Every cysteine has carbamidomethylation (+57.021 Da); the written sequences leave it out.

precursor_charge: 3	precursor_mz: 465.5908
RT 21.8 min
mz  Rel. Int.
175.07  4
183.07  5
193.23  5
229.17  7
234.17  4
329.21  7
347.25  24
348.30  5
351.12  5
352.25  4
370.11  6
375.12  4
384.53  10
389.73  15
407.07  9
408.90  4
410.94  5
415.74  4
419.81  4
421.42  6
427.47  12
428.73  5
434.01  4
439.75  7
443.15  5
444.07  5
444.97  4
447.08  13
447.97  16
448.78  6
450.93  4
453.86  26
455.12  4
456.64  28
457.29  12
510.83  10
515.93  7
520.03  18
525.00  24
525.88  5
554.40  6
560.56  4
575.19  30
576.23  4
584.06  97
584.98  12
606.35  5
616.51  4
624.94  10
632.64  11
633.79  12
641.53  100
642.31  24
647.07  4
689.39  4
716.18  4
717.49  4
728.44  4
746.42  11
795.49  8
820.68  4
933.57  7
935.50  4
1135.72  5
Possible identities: {"IDKDKGYIDLSK": "99%"}
PTMs: none
Elemental formula: C62H103N15O21
Share of listed intensity explained: 47%
Backbone bonds with an ion: 9 of 11
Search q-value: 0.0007
Species: Trypanosoma brucei
Neutral mass: 1393.751 Da
Residues whose order the peaks leave open: D4-K5, G6-Y7
Fragment ions: {"641.53": "y11++", "584.06": "y10++", "575.19": "y5", "347.25": "y3", "525.00": "b9++", "520.03": "y9++", "510.83": "y9-H2O++", "624.94": "b11++", "795.49": "y7", "933.57": "b8", "229.17": "b2", "234.17": "y2", "576.23": "y5 13C"}

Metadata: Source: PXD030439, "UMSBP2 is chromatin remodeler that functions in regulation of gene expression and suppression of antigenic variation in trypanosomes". Derived from Trypanosoma brucei. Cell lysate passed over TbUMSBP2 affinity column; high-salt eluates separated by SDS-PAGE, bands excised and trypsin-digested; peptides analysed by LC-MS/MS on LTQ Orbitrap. Sample conditions: material: cell lysate; treatment: affinity pull-down with TbUMSBP2 bait; extract: high-salt eluate, SDS-PAGE gel band, tryptic digest. The proteins underwent trypsin digestion. Instrument: LTQ Orbitrap; fragmentation: CID. Fragment m/z values are accurate only to about 0.5.